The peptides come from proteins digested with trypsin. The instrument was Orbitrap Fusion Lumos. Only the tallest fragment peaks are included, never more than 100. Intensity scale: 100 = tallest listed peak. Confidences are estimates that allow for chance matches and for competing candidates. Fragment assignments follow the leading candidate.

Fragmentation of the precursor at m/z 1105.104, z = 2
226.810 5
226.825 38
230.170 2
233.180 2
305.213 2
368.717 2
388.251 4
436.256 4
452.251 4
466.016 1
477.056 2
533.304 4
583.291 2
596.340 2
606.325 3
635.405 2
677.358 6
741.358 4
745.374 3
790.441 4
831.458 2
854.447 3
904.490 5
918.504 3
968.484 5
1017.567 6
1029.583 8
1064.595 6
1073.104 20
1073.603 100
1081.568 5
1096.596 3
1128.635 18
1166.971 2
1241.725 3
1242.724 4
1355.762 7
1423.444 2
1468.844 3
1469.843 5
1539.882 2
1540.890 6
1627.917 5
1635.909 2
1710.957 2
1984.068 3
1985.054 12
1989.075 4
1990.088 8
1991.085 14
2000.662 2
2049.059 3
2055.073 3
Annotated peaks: y5 = 533.304, y9 = 918.504, y11 +PL = 1128.635, y12 +L = 1241.725, y13 +N = 1355.762, y14 +L = 1468.844, y15 +A = 1539.882, b1 +[+304.2071]-M[+15.9949] = 452.251, b2 +M = 583.291, b4 +SA = 741.358, b5 +L = 854.447, b6 +N = 968.484, b7 +L = 1081.568, b3-64 = 606.325, b4-64 = 677.358, b5-64 = 790.441, b6-64 = 904.490, b7-64 = 1017.567, prec-64^2 = 1073.104, prec-17^2 = 1096.596, cleaved tag = 305.213, y12 13C = 1242.724, y14 13C = 1469.843
Putative peptide: [+304.2071]-M[+15.9949]MSALNLPLSGIQSTLGR
Match confidence: 80%
Runners-up: [+304.2071]-MM[+15.9949]SALNLPLSGIQSTLGR (prob. 20%)
Precursor neutral mass: 2208.193 Da